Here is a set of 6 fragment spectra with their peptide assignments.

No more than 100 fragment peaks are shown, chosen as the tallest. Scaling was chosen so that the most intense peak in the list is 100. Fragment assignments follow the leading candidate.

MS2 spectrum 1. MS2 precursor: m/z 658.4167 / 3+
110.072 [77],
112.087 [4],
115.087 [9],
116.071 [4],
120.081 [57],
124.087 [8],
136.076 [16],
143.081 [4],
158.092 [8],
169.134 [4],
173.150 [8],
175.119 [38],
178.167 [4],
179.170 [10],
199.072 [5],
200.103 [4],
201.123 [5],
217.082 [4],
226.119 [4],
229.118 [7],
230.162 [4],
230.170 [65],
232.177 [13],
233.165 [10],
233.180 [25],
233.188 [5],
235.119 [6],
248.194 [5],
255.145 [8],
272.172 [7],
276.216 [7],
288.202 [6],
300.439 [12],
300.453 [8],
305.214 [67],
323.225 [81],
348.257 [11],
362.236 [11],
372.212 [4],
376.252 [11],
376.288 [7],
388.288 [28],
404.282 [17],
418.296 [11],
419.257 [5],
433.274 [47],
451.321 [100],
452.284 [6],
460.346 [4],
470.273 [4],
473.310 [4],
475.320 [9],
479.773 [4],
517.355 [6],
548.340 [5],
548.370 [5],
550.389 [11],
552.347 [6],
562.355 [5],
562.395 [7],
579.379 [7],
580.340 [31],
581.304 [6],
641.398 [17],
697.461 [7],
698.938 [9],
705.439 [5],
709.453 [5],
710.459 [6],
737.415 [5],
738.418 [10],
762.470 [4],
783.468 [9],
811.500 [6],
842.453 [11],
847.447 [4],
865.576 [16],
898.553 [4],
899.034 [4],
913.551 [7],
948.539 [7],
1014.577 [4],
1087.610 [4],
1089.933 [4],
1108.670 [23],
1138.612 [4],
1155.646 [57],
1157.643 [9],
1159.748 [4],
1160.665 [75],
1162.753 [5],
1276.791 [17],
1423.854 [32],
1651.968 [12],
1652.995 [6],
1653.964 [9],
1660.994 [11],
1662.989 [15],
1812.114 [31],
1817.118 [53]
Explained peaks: 120.081 F immonium; 305.214 intact tag; 362.236 b1; 433.274 b2; 451.321 y1; 473.310 b4-NH3^2+; 550.389 y2; 697.461 y3; 762.470 y8-NH3^2+; 811.500 y4; 865.576 b3; 1108.670 y7; 1162.753 b6; 1276.791 b7; 1423.854 b8
Possible identities: {"[TMTpro]-GAK[TMTpro]PVTNFVK[TMTpro]": "99%"}
Precursor error: -0.4 ppm; Bond coverage: 7 of 9; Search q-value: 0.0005

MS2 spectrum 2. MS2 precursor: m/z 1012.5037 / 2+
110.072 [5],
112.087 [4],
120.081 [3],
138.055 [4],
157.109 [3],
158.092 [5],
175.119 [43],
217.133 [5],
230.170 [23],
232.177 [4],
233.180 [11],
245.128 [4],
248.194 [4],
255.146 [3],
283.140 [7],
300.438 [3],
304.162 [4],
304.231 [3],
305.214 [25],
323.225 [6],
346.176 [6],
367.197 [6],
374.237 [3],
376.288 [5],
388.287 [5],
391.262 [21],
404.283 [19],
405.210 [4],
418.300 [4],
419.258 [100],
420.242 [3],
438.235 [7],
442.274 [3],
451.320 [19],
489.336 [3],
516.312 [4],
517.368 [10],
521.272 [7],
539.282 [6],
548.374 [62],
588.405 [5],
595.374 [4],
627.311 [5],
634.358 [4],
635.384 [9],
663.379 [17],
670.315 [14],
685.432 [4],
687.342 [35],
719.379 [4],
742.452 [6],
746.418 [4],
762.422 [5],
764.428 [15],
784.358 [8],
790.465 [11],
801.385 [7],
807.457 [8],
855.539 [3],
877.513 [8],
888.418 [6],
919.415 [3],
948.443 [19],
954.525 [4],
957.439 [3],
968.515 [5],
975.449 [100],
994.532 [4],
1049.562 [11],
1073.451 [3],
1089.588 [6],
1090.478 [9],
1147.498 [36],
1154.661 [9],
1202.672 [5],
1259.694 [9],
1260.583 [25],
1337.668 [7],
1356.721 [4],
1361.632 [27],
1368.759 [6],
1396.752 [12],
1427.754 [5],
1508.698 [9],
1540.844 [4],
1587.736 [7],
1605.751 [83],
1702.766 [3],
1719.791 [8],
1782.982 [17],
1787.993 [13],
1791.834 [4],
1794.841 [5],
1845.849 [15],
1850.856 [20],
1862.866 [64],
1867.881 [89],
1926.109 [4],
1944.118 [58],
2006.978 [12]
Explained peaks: 112.087 R-NH3 immonium; 120.081 F immonium; 157.109 y1-H2O; 158.092 y1-NH3; 175.119 y1; 217.133 internal PF-CO; 245.128 internal PF; 283.140 internal PGQ; 304.162 y2; 305.214 intact tag; 346.176 internal PFT; 391.262 a1; 405.210 y3; 419.258 b1; 516.312 b2; 635.384 a3; 663.379 b3; 670.315 y6-NH3; 687.342 y6; 746.418 b4-H2O; 764.428 b4; 784.358 y7-NH3; 801.385 y7; 877.513 b5; 888.418 y8; 957.439 y9-H2O; 975.449 y9; 1049.562 b7; 1073.451 y10-NH3; 1090.478 y10; 1147.498 y11; 1260.583 y12; 1337.668 b10; 1361.632 y13; 1508.698 y14; 1587.736 y15-H2O; 1605.751 y15
Possible identities: {"[TMTpro]-NPFTLGDSSNPGQTER": "99%"}
Precursor error: -0.1 ppm; Bond coverage: 13 of 15; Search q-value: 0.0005

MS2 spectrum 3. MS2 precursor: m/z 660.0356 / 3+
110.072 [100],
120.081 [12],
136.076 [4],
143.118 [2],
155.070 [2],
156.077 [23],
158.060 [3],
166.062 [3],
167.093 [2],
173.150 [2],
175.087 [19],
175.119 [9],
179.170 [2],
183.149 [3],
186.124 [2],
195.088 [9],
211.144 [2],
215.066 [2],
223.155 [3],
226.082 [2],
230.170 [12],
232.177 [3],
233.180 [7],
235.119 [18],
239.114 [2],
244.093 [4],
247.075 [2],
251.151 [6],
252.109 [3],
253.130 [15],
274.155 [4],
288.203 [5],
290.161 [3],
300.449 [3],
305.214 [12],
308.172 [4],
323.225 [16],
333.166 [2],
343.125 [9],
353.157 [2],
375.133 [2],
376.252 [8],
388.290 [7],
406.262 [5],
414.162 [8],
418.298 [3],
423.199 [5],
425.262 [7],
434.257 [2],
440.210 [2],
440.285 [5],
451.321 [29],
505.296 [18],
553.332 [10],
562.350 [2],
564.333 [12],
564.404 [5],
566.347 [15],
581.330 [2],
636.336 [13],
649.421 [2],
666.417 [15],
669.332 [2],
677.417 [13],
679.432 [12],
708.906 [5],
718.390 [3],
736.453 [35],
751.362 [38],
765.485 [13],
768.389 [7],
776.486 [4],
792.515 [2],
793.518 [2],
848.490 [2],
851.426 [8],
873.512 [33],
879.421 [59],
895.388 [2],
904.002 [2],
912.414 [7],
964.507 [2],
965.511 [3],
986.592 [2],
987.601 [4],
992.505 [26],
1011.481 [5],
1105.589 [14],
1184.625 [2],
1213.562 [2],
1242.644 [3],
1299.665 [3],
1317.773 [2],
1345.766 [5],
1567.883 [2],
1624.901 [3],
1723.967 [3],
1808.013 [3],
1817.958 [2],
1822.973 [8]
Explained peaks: 110.072 H immonium; 167.093 internal HG-CO; 195.088 internal HG; 223.155 internal LH-CO; 244.093 internal DQ; 247.075 internal MD; 251.151 internal LH; 305.214 intact tag; 308.172 internal LHG; 375.133 internal MDQ; 376.252 b1; 423.199 internal HGLD; 451.321 y1; 505.296 b2; 566.347 y2; 636.336 b3; 679.432 y3; 736.453 y4; 751.362 b4; 851.426 a5; 873.512 y5; 879.421 b5; 964.507 a6; 965.511 a6 13C; 986.592 y6; 992.505 b6; 1105.589 b7; 1242.644 b8; 1299.665 b9
Possible identities: {"[TMTpro]-AEMDQILHGLDK[TMTpro]": "99%"}
Precursor error: -0.0 ppm; Bond coverage: 11 of 11; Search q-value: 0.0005

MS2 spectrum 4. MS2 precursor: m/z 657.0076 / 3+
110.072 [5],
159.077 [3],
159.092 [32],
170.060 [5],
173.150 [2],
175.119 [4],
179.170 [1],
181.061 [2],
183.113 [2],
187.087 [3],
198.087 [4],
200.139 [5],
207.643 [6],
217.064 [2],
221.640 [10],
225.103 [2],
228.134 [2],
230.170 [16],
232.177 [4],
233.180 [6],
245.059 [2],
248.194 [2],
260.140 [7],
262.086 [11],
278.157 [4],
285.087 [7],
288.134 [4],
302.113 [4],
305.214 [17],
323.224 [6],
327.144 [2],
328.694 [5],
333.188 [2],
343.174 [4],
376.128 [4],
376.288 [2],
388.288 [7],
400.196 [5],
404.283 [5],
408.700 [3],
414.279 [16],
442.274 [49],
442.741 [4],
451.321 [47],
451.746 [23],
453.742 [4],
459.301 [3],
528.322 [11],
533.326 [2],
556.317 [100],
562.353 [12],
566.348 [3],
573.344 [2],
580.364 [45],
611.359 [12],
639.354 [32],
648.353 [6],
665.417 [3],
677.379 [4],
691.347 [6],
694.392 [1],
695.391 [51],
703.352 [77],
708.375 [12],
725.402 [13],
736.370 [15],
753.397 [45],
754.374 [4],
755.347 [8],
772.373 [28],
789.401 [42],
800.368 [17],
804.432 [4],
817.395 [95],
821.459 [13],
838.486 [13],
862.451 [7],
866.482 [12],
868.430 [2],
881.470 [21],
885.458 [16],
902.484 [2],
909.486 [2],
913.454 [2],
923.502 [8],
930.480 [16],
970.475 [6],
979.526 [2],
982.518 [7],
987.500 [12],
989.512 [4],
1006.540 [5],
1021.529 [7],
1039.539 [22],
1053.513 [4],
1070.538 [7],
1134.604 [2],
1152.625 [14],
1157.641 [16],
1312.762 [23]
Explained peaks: 110.072 H immonium; 159.077 internal GT; 159.092 W immonium; 200.139 internal NI-CO; 221.640 b1^2+; 228.134 internal NI; 260.140 internal TW-CO; 262.086 internal NM[Oxidation]; 288.134 internal TW; 302.113 internal WD; 305.214 intact tag; 343.174 b3-H2O^2+; 376.128 internal NM[Oxidation]N; 400.196 b4-H2O^2+; 414.279 a1; 442.274 b1; 451.321 y1; 528.322 a2; 556.317 b2; 562.353 y2-H2O; 580.364 y2; 639.354 b3-CH4SO; 677.379 y3-H2O; 695.391 y3; 703.352 b3; 753.397 b4-CH4SO; 789.401 a4; 800.368 b4-NH3; 817.395 b4; 866.482 b5-CH4SO; 881.470 y4; 902.484 a5; 913.454 b5-NH3; 923.502 b6-CH4SO; 930.480 b5; 970.475 b6-NH3; 982.518 y5; 987.500 b6; 1021.529 y6-H2O; 1039.539 y6; 1070.538 b7-H2O; 1134.604 y7-H2O; 1152.625 y7
Possible identities: {"[TMTpro]-HNM[Oxidation]NIGTWDEK[TMTpro]": "99%"}
Precursor error: -0.5 ppm; Bond coverage: 10 of 10; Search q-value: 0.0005

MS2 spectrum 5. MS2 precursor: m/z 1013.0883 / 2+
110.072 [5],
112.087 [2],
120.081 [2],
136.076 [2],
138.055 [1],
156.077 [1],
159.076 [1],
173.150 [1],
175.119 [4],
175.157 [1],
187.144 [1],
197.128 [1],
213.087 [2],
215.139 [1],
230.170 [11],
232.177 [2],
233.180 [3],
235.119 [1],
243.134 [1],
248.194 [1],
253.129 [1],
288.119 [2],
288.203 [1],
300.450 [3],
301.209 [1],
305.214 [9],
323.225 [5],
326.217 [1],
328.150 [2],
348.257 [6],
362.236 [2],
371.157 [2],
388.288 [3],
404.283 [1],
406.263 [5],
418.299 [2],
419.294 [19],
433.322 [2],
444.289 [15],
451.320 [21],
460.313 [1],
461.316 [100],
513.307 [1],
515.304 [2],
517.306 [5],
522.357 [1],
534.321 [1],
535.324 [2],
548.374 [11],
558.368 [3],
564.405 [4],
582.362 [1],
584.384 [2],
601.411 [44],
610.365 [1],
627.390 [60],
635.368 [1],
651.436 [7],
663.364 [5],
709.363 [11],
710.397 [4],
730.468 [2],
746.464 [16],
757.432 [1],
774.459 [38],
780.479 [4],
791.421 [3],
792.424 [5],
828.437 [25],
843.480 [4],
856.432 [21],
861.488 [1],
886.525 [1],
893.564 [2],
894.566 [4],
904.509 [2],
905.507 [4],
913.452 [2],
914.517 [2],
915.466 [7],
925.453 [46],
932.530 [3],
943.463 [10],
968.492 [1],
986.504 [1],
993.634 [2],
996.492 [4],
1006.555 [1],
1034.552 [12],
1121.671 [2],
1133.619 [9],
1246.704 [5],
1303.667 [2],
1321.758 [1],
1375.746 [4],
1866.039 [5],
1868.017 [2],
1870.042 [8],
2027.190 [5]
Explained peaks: 305.214 intact tag; 406.263 b1; 451.320 y1; 534.321 b2; 564.405 y2; 635.368 a3; 651.436 y3; 663.364 b3; 780.479 y4; 791.421 b4; 893.564 y5; 904.509 b5; 1121.671 y7
Possible identities: {"[TMTpro]-TQEQLEVLESLK[TMTpro]": "90%"}
Precursor error: -1.5 ppm; Bond coverage: 10 of 11; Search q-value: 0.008

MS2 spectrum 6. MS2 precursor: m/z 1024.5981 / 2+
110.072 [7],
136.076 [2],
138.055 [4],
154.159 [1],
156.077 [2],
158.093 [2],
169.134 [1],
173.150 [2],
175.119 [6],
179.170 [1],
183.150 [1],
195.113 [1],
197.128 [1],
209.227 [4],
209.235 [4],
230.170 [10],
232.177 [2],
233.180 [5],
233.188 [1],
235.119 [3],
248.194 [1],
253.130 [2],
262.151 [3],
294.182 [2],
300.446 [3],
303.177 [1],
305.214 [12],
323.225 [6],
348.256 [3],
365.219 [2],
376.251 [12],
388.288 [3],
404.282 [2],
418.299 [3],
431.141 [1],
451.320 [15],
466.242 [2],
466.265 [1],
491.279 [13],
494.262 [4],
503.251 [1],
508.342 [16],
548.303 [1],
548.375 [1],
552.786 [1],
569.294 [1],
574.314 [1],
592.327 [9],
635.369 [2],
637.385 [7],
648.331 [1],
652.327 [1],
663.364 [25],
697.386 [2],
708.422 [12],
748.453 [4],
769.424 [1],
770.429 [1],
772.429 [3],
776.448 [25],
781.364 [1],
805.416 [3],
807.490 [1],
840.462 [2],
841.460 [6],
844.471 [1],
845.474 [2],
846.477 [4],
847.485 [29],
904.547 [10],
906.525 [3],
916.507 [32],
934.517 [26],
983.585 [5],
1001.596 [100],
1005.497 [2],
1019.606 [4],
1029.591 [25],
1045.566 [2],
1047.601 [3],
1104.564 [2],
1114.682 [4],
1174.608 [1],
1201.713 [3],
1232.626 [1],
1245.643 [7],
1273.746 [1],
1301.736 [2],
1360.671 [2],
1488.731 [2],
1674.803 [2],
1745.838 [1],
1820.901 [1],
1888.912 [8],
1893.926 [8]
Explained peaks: 169.134 internal PV-CO; 195.113 internal PP; 197.128 internal PV; 294.182 internal PPV; 305.214 intact tag; 348.256 a1; 365.219 internal PPVA; 376.251 b1; 451.320 y1; 491.279 b2; 494.262 internal PPVAE; 508.342 y2; 574.314 b3-H2O; 592.327 b3; 635.369 a4; 637.385 y3; 663.364 b4; 708.422 y4; 748.453 a5; 776.448 b5; 807.490 y5; 847.485 b6; 904.547 y6; 906.525 a7; 916.507 b7-H2O; 934.517 b7; 983.585 y7-H2O; 1001.596 y7; 1019.606 a8; 1029.591 b8-H2O; 1047.601 b8; 1114.682 y8; 1201.713 y9
Possible identities: {"[TMTpro]-ADTALASIPPVAEGK[TMTpro]": "99%"}
Precursor error: +0.3 ppm; Bond coverage: 14 of 14; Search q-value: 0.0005

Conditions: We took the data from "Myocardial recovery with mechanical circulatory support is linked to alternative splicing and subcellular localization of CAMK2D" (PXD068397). The biological material was derived from Homo sapiens. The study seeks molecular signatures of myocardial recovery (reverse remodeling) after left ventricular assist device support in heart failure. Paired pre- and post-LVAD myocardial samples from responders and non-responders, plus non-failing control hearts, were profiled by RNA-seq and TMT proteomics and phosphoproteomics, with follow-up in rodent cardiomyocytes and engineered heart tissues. The digestion used trypsin. Tandem mass spectra were obtained on Q Exactive HF-X. Where isotope peaks gave a fragment's charge, it was converted to its singly charged m/z.